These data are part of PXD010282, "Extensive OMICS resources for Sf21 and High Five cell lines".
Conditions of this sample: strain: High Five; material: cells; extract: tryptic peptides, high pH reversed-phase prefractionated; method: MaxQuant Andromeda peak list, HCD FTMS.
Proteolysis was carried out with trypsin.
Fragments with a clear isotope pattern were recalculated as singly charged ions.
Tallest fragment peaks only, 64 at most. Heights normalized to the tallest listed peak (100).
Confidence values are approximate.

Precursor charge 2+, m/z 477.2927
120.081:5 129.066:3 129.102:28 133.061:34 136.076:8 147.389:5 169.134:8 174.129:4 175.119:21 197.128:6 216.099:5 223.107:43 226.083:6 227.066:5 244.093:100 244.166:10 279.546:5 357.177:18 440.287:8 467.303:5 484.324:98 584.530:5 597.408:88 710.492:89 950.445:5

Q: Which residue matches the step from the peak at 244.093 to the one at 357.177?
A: The distance between the peaks is 113.084, which fits the residue mass of leucine or isoleucine (L/I), 113.084.

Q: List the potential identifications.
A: DQILPIVR
Certainty: 99%

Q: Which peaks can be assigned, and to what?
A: y1 (175.119); y4 (484.324); y5 (597.408); y6 (710.492); b2 (244.093); b3 (357.177); b2-H2O (226.083); b2-NH3 (227.066); a2 (216.099)

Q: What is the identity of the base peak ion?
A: At m/z 244.093 the ion is b2, which denotes the first 2 residues (DQ), charge 1+.

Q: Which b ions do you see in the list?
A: b2 and b3.

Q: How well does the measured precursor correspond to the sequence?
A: Calculated m/z 477.2926 implies an error of +0.3 ppm.

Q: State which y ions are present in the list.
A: y1, y4, y5 and y6.